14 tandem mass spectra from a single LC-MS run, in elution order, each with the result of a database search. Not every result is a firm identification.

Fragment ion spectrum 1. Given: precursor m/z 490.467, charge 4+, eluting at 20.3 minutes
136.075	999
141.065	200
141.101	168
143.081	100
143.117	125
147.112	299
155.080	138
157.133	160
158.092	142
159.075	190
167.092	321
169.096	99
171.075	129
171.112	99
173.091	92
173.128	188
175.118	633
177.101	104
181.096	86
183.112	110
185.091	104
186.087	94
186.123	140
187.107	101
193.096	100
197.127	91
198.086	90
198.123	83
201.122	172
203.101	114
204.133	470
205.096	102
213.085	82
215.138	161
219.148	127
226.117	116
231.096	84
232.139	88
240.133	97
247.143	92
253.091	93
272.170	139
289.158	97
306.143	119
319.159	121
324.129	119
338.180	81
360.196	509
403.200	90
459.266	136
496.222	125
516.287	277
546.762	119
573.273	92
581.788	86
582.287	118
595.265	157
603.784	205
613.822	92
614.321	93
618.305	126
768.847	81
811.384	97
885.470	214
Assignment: [Carbamidomethyl]-HETASM[Oxidation]DKFC[Carbamidomethyl]YGVANR
ID confidence: 0.35
Other candidates: anything else 0.65
Interpreted peaks:
| m/z | ion |
|---|---|
| 136.075 | Y immonium |
| 158.092 | y(1)-NH3 |
| 167.092 | a(1) |
| 175.118 | y(1) |
| 289.158 | y(2) |
| 324.129 | b(2) |
| 360.196 | y(3) |
| 459.266 | y(4) |
| 516.287 | y(5) |

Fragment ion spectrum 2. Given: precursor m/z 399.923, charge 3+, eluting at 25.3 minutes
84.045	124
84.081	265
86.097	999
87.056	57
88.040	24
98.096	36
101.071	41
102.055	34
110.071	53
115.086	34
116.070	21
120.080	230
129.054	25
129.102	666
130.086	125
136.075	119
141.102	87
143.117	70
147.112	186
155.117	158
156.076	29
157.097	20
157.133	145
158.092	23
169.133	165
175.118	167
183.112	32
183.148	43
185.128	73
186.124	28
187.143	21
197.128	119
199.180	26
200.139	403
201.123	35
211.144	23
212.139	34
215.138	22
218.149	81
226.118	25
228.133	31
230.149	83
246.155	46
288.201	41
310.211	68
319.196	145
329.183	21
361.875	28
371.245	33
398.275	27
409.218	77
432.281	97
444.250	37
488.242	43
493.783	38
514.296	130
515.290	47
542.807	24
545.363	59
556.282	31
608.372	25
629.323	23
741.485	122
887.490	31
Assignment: [Carbamidomethyl]-GITKPVIITAK
ID confidence: 0.70
Other candidates: anything else 0.30
Interpreted peaks:
| m/z | ion |
|---|---|
| 84.081 | K-NH3 immonium |
| 86.097 | L/I immonium |
| 87.056 | a(1) |
| 129.102 | y(1)-H2O |
| 130.086 | y(1)-NH3 |
| 147.112 | y(1) |
| 200.139 | a(2) |
| 201.123 | y(2)-NH3 |
| 218.149 | y(2) |
| 228.133 | b(2) |
| 310.211 | PVI internal |
| 319.196 | y(3) |
| 329.183 | b(3) |
| 371.245 | y(7)++ |
| 432.281 | y(4) |
| 545.363 | y(5) |
| 741.485 | y(7) |

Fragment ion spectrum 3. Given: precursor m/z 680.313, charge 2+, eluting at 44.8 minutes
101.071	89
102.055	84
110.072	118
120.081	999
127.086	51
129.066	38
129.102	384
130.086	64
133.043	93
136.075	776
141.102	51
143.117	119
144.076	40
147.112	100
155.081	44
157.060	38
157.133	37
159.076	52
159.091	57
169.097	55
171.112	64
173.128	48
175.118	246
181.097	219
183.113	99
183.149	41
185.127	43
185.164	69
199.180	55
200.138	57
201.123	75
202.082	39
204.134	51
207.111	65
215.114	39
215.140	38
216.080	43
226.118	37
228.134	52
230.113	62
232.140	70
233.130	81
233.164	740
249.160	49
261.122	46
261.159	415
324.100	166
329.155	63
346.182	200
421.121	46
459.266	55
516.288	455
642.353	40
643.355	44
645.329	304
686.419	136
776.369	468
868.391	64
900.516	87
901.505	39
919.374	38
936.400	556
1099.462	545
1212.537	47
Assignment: unassigned

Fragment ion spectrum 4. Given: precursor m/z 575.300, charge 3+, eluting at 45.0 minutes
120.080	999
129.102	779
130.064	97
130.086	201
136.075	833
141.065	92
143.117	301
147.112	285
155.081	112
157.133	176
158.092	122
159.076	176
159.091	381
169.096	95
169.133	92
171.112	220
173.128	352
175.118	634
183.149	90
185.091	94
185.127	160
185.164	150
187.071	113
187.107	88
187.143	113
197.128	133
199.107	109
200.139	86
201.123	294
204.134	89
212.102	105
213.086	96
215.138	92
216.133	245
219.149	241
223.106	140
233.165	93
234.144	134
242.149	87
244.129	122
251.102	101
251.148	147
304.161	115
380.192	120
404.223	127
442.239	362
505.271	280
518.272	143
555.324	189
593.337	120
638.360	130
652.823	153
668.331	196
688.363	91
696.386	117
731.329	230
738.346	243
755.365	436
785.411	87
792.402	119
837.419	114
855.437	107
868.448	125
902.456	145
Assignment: IHEFGATVLSYTSAAR with an M+1 precursor
ID confidence: 0.99
Interpreted peaks:
| m/z | ion |
|---|---|
| 120.080 | F immonium |
| 136.075 | Y immonium |
| 158.092 | y(1)-NH3 |
| 175.118 | y(1) |
| 251.148 | b(2) |
| 380.192 | b(3) |
| 404.223 | y(4) |
| 505.271 | y(5) |
| 668.331 | y(6) |
| 755.365 | y(7) |
| 837.419 | b(8)-H2O |
| 855.437 | b(8) |
| 868.448 | y(8) |

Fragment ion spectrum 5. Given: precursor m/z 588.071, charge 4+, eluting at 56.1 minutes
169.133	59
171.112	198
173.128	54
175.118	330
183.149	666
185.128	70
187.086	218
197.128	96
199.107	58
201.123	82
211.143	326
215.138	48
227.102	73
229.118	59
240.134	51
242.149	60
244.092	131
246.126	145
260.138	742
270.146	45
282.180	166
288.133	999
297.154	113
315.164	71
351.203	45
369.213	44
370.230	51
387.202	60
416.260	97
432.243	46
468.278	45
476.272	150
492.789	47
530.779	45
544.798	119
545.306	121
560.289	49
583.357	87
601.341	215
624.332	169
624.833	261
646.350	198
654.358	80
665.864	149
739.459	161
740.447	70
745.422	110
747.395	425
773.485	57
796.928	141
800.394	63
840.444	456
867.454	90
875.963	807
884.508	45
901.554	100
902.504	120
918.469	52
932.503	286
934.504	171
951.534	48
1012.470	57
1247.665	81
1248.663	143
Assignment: TWVPLASVYELHPDRPTPLR with an M+2 precursor
ID confidence: 0.99
Interpreted peaks:
| m/z | ion |
|---|---|
| 169.133 | VP-CO internal |
| 171.112 | PT-CO internal |
| 175.118 | y(1) |
| 183.149 | PL-CO internal |
| 185.128 | LA internal |
| 197.128 | VP internal |
| 199.107 | PT internal |
| 211.143 | PL internal |
| 260.138 | a(2) |
| 282.180 | PLA internal |
| 288.133 | b(2) |
| 369.213 | PLAS internal |
| 370.230 | y(6)++ |
| 387.202 | b(3) |
| 468.278 | PLASV internal |
| 476.272 | y(8)++ |
| 544.798 | y(9)++ |
| 583.357 | y(5) |
| 601.341 | y(10)++ |
| 654.358 | y(17)+++ |
| 665.864 | y(11)++ |
| 739.459 | y(6) |
| 747.395 | b(13)++ |
| 796.928 | y(13)++ |
| 840.444 | y(14)++ |
| 867.454 | y(15)-NH3++ |
| 875.963 | y(15)++ |
| 932.503 | y(16)++ |
| 934.504 | y(8)-NH3 |
| 951.534 | y(8) |

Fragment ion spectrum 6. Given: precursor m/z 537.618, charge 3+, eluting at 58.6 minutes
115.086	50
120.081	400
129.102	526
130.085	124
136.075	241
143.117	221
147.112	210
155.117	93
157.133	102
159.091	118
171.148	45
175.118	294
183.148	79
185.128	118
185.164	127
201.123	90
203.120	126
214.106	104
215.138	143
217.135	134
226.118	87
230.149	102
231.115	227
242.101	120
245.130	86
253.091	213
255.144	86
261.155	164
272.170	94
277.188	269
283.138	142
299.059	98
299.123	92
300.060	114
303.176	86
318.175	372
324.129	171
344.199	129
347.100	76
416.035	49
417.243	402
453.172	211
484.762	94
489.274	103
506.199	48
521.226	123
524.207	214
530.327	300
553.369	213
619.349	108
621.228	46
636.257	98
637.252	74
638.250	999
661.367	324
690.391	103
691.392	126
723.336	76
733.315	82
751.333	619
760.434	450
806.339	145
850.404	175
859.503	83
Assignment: DHAEANIVVMLVGNK with an M+1 precursor
ID confidence: 0.99
Interpreted peaks:
| m/z | ion |
|---|---|
| 129.102 | y(1)-H2O |
| 130.085 | y(1)-NH3 |
| 147.112 | y(1) |
| 203.120 | VM-CO internal |
| 217.135 | ML-CO internal |
| 231.115 | VM internal |
| 245.130 | ML internal |
| 253.091 | b(2) |
| 261.155 | y(2) |
| 318.175 | y(3) |
| 324.129 | b(3) |
| 344.199 | VML internal |
| 417.243 | y(4) |
| 453.172 | b(4) |
| 506.199 | b(5)-H2O |
| 524.207 | b(5) |
| 530.327 | y(5) |
| 621.228 | b(6)-NH3 |
| 638.250 | b(6) |
| 661.367 | y(6) |
| 723.336 | a(7) |
| 733.315 | b(7)-H2O |
| 751.333 | b(7) |
| 760.434 | y(7) |
| 850.404 | b(8) |
| 859.503 | y(8) |

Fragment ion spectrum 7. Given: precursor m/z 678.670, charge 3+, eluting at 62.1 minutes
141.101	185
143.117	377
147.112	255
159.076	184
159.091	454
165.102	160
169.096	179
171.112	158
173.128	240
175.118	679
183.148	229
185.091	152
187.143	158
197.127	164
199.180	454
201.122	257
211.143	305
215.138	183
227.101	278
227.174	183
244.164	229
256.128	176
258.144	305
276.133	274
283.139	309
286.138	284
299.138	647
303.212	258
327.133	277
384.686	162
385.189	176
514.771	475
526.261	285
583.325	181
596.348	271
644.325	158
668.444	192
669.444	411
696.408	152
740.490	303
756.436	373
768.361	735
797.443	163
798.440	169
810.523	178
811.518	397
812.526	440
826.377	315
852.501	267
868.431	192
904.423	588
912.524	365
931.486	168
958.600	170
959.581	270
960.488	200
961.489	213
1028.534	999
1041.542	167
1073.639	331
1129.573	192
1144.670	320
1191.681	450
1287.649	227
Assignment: N[Deamidated]GLFQWSATPEEQLEKR
ID confidence: 0.85
Other candidates: anything else 0.15
Interpreted peaks:
| m/z | ion |
|---|---|
| 159.091 | W immonium |
| 175.118 | y(1) |
| 258.144 | a(3) |
| 286.138 | b(3) |
| 303.212 | y(2) |
| 514.771 | y(8)++ |
| 644.325 | y(11)++ |
| 931.486 | y(7) |
| 1028.534 | y(8) |
| 1129.573 | y(9) |
| 1287.649 | y(11) |

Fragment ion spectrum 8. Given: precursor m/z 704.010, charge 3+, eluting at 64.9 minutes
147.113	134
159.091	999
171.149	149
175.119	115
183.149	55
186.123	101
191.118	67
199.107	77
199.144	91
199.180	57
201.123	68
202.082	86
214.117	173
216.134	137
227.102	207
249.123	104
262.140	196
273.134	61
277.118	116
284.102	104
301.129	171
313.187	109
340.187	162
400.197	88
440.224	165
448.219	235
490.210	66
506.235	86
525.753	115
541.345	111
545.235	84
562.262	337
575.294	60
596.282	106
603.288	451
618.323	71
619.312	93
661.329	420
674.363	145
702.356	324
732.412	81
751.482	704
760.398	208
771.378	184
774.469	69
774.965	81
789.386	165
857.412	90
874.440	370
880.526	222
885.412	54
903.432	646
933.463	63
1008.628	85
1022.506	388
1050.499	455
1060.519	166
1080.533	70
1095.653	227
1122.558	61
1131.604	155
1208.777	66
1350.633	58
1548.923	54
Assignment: [Carbamidomethyl]-RPEYVSNFWNVVNWDK
ID confidence: 0.45
Other candidates: RPE[Carbamidomethyl]YVSNFWNVVNWDK 0.25; anything else 0.30
The fragments leave the site open.
Interpreted peaks, assuming the first:
| m/z | ion |
|---|---|
| 147.113 | y(1) |
| 159.091 | W immonium |
| 171.149 | VV-CO internal |
| 186.123 | NV-CO internal |
| 199.107 | PE-CO internal |
| 199.144 | VV internal |
| 202.082 | SN internal |
| 214.117 | NV internal |
| 227.102 | PE internal |
| 262.140 | y(2) |
| 273.134 | WN-CO internal |
| 301.129 | WN internal |
| 313.187 | NVV internal |
| 400.197 | WNV internal |
| 440.224 | b(3) |
| 448.219 | y(3) |
| 525.753 | b(8)++ |
| 545.235 | y(4)-NH3 |
| 562.262 | y(4) |
| 575.294 | a(4) |
| 603.288 | b(4) |
| 661.329 | y(5) |
| 674.363 | a(5) |
| 702.356 | b(5) |
| 760.398 | y(6) |
| 771.378 | b(6)-H2O |
| 789.386 | b(6) |
| 857.412 | y(7)-NH3 |
| 874.440 | y(7) |
| 903.432 | b(7) |
| 1022.506 | a(8) |
| 1050.499 | b(8) |
| 1060.519 | y(8) |
| 1350.633 | b(10) |

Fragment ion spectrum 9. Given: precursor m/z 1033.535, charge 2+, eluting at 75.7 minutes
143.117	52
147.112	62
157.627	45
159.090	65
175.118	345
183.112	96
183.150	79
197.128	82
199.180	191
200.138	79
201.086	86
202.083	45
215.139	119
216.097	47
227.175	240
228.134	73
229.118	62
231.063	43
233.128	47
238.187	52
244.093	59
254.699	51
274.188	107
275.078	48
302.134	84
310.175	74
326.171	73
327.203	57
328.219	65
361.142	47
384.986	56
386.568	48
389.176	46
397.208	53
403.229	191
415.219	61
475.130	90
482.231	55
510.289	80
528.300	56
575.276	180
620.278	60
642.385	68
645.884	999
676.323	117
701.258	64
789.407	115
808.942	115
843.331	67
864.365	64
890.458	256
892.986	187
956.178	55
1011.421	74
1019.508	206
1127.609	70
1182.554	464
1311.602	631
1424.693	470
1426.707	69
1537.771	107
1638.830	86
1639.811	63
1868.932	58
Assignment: LLAETLLEYETLTGDEVR with an M+1 precursor
ID confidence: 0.90
Interpreted peaks:
| m/z | ion |
|---|---|
| 175.118 | y(1) |
| 197.128 | TL-H2O internal |
| 199.180 | a(2) |
| 201.086 | AE internal |
| 215.139 | TL internal |
| 227.175 | b(2) |
| 229.118 | EV internal |
| 274.188 | y(2) |
| 302.134 | AET internal |
| 403.229 | y(3) |
| 415.219 | LAET internal |
| 510.289 | b(5)-H2O |
| 528.300 | b(5) |
| 575.276 | y(5) |
| 676.323 | y(6) |
| 789.407 | y(7) |
| 890.458 | y(8) |
| 1019.508 | y(9) |
| 1182.554 | y(10) |
| 1311.602 | y(11) |
| 1424.693 | y(12) |
| 1537.771 | y(13) |
| 1638.830 | y(14) |

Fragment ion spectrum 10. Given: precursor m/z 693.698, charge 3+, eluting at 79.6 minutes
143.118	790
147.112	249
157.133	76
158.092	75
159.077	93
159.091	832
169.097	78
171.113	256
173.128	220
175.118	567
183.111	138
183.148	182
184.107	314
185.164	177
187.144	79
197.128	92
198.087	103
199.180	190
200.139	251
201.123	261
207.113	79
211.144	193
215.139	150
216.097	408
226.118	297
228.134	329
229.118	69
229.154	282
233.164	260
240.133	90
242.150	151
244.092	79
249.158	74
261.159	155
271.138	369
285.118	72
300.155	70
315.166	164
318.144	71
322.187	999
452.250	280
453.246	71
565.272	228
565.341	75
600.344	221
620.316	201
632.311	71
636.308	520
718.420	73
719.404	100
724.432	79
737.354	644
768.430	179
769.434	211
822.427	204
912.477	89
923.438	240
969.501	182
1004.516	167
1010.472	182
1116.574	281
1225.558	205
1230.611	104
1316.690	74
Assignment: GIGSVLNLVSGASWTAQDFR with an M+1 precursor
ID confidence: 0.98
Interpreted peaks:
| m/z | ion |
|---|---|
| 143.118 | a(2) |
| 158.092 | y(1)-NH3 |
| 159.077 | AS internal |
| 159.091 | W immonium |
| 171.113 | b(2) |
| 175.118 | y(1) |
| 198.087 | SGA-H2O internal |
| 200.139 | a(3) |
| 216.097 | SGA internal |
| 228.134 | b(3) |
| 244.092 | QD internal |
| 315.166 | b(4) |
| 322.187 | y(2) |
| 565.272 | y(4) |
| 636.308 | y(5) |
| 737.354 | y(6) |
| 923.438 | y(7) |
| 1010.472 | y(8) |
| 1225.558 | y(11) |

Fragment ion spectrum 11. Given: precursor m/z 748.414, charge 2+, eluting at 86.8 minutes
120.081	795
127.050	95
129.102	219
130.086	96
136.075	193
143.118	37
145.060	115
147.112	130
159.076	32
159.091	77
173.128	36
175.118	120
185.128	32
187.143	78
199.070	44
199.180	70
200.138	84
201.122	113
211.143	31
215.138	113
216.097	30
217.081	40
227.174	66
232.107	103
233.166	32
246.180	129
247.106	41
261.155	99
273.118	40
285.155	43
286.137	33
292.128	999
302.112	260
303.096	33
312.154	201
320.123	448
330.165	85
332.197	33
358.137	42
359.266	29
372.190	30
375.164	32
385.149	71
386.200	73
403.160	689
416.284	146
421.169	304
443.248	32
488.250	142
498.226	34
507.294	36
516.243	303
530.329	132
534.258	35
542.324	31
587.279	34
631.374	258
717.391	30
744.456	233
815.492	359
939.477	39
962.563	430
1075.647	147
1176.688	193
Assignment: D[Carbamidomethyl]FTLFALTNGIVK
ID confidence: 0.45
Other candidates: [Carbamidomethyl]-DFTLFALTNGIVK 0.20; anything else 0.35
The fragments leave the site open.
Interpreted peaks, assuming the first:
| m/z | ion |
|---|---|
| 120.081 | F immonium |
| 129.102 | y(1)-H2O |
| 130.086 | y(1)-NH3 |
| 145.060 | a(1) |
| 147.112 | y(1) |
| 185.128 | AL internal |
| 187.143 | TL-CO internal |
| 215.138 | TL internal |
| 216.097 | TN internal |
| 246.180 | y(2) |
| 273.118 | TNG internal |
| 285.155 | NGI internal |
| 292.128 | a(2) |
| 302.112 | b(2)-H2O |
| 320.123 | b(2) |
| 332.197 | LFA internal |
| 359.266 | y(3) |
| 386.200 | LTNG internal |
| 403.160 | b(3)-H2O |
| 416.284 | y(4) |
| 421.169 | b(3) |
| 516.243 | b(4)-H2O |
| 530.329 | y(5) |
| 534.258 | b(4) |
| 631.374 | y(6) |
| 744.456 | y(7) |
| 815.492 | y(8) |
| 962.563 | y(9) |
| 1075.647 | y(10) |
| 1176.688 | y(11) |

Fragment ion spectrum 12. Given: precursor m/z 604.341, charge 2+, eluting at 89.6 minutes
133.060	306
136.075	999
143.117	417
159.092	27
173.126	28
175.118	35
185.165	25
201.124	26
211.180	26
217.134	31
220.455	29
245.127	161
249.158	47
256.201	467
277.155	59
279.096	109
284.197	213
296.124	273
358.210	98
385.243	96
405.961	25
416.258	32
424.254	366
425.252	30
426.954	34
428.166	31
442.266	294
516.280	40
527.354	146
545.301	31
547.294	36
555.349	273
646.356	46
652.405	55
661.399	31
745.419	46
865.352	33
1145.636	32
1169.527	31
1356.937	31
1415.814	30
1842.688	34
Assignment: [Carbamidomethyl]-LITGLPFLYN
ID confidence: 0.75
Other candidates: anything else 0.25
Interpreted peaks:
| m/z | ion |
|---|---|
| 133.060 | y(1) |
| 136.075 | Y immonium |
| 143.117 | a(1) |
| 217.134 | PF-CO internal |
| 245.127 | PF internal |
| 249.158 | LY-CO internal |
| 256.201 | a(2) |
| 277.155 | LY internal |
| 279.096 | y(2)-NH3 |
| 284.197 | b(2) |
| 296.124 | y(2) |
| 358.210 | LPF internal |
| 385.243 | b(3) |
| 424.254 | b(4)-H2O |
| 442.266 | b(4) |
| 527.354 | a(5) |
| 555.349 | b(5) |
| 652.405 | b(6) |

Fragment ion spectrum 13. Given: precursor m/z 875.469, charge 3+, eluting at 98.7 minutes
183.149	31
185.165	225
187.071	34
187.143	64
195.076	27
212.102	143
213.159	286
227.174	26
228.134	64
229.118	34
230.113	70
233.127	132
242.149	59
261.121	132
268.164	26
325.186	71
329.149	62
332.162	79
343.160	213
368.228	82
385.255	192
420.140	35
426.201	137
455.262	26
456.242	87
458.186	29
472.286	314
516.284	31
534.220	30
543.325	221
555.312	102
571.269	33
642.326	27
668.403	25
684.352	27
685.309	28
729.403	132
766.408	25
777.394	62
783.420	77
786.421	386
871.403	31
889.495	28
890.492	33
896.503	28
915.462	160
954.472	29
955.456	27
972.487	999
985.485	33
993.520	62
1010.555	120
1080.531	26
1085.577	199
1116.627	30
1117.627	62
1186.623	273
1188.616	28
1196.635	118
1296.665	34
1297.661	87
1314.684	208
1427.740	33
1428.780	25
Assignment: VLINDIDLNWLQTIGEGWASPLR with an M+1 precursor
ID confidence: 0.99
Interpreted peaks:
| m/z | ion |
|---|---|
| 185.165 | a(2) |
| 187.071 | GE internal |
| 212.102 | QT-H2O internal |
| 213.159 | b(2) |
| 227.174 | LI internal |
| 228.134 | y(4)-NH3++ |
| 229.118 | DI internal |
| 230.113 | QT internal |
| 242.149 | LQ internal |
| 343.160 | IND internal |
| 368.228 | y(3)-NH3 |
| 385.255 | y(3) |
| 455.262 | y(4)-NH3 |
| 456.242 | LIND internal |
| 458.186 | NDID internal |
| 472.286 | y(4) |
| 543.325 | y(5) |
| 555.312 | b(5) |
| 668.403 | b(6) |
| 729.403 | y(6) |
| 766.408 | b(7)-NH3 |
| 783.420 | b(7) |
| 786.421 | y(7) |
| 896.503 | b(8) |
| 915.462 | y(8) |
| 954.472 | y(9)-H2O |
| 955.456 | y(9)-NH3 |
| 972.487 | y(9) |
| 993.520 | b(9)-NH3 |
| 1010.555 | b(9) |
| 1085.577 | y(10) |
| 1186.623 | y(11) |
| 1196.635 | b(10) |
| 1296.665 | y(12)-H2O |
| 1297.661 | y(12)-NH3 |
| 1314.684 | y(12) |
| 1427.740 | y(13) |

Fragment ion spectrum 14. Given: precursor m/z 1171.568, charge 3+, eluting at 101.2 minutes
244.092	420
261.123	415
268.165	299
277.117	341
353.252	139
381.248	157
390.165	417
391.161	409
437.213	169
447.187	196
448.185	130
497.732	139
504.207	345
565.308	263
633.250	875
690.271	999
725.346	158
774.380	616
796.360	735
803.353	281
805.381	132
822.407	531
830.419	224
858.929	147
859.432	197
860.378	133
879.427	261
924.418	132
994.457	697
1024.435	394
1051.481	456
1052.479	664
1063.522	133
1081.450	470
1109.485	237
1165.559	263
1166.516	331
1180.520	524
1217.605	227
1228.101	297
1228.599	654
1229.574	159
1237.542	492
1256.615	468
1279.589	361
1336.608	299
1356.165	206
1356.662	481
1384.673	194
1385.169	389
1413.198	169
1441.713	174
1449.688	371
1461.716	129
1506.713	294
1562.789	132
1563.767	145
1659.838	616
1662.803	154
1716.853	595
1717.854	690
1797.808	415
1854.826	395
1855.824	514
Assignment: M[Oxidation]AFESELGAQPPLGFFDPLGLVADGDQEKFDR
ID confidence: 0.60
Other candidates: MAFESELGAQP[Oxidation]PLGFFDPLGLVADGDQEKFDR 0.15; MAFESELGAQPP[Oxidation]LGFFDPLGLVADGDQEKFDR 0.15
The fragments leave the site open.
Interpreted peaks, assuming the first:
| m/z | ion |
|---|---|
| 244.092 | ADG internal |
| 268.165 | PLG internal |
| 381.248 | PLGL internal |
| 437.213 | y(3) |
| 497.732 | y(8)++ |
| 565.308 | y(4) |
| 725.346 | y(13)++ |
| 805.381 | y(6)-NH3 |
| 822.407 | y(6) |
| 830.419 | y(15)++ |
| 879.427 | y(16)-NH3++ |
| 994.457 | y(8) |
| 1063.522 | y(19)++ |
| 1109.485 | y(9) |
| 1165.559 | precursor-H2O+++ |
| 1180.520 | y(10) |
| 1279.589 | y(11) |
| 1449.688 | y(13) |
| 1562.789 | y(14) |
| 1659.838 | y(15) |

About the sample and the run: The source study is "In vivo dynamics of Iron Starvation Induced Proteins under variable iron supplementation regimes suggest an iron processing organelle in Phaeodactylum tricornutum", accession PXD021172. Biological source: Phaeodactylum tricornutum. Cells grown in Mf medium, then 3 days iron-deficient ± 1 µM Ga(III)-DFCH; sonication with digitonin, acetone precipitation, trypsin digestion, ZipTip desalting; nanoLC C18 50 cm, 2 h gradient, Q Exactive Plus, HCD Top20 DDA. Recorded for this sample: material: cells. Digestion was done with trypsin. The mass spectrometer used for acquisition was Q Exactive Plus.